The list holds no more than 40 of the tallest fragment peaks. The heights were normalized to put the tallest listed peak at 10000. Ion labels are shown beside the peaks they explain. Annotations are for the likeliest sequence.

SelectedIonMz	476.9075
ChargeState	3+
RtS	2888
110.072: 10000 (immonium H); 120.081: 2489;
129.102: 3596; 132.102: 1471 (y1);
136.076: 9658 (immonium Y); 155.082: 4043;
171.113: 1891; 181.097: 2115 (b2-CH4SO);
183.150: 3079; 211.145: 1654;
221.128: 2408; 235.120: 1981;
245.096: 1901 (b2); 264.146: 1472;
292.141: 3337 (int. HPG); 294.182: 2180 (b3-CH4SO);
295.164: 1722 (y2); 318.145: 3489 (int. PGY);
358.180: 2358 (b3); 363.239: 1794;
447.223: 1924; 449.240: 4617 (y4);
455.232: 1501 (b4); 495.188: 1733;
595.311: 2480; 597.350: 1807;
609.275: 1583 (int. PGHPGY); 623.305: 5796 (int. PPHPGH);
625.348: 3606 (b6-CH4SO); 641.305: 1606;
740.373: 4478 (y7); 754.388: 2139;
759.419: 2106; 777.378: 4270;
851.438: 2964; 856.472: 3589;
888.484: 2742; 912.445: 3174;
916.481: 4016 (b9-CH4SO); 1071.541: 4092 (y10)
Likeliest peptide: M[+15.9949]PLPPHPGHPGYI
Conf.: 99%
Modifications: oxidation on M1
Calculated mass: 1427.7020 Da
Mass error: -0.9 ppm

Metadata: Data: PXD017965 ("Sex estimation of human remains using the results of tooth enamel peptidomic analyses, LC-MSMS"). The sample was taken from Homo sapiens. Sample conditions: material: tooth enamel (archaeological remains). Enzyme field: none; sample not digested. The instrument in this experiment was Q Exactive.